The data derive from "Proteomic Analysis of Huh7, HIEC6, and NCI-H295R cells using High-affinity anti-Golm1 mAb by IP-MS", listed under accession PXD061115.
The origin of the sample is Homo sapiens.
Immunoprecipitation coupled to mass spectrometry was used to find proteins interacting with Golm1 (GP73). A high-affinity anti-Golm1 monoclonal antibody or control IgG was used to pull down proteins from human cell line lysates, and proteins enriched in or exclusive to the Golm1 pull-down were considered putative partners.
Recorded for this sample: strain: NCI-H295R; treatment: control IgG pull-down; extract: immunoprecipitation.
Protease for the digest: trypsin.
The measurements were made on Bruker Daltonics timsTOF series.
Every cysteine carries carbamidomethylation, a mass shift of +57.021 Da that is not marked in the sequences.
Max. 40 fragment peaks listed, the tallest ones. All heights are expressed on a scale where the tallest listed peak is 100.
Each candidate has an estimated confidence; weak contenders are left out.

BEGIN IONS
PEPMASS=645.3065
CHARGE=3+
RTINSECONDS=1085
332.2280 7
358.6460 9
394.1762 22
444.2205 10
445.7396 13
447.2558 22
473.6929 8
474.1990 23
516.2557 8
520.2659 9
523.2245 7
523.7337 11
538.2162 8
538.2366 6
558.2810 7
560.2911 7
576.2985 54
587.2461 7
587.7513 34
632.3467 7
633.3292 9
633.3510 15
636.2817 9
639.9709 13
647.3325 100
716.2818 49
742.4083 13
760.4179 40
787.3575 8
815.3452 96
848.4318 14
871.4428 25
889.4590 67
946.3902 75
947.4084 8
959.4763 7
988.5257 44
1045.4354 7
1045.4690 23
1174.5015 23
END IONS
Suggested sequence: EERGDEVMVELAEN(deam)GKK (confidence 98%)
Mass error: -6.3 ppm | Share of listed intensity explained: 78% | Neutral mass: 1932.898 Da
Fragment matches: 332.2280 [y3]; 447.2558 [y4]; 576.2985 [y5]; 647.3325 [y6]; 760.4179 [y7]; 889.4590 [y8]; 988.5257 [y9]; 560.2911 [y10^2+]; 587.2461 [b5]; 716.2818 [b6]; 358.6460 [b6^2+]; 815.3452 [b7]; 946.3902 [b8]; 473.6929 [b8^2+]; 1045.4690 [b9]; 523.2245 [b9^2+]; 1174.5015 [b10]; 587.7513 [b10^2+]; 558.2810 [y5-H2O]; 742.4083 [y7-H2O]; 871.4428 [y8-H2O]; 787.3575 [a7]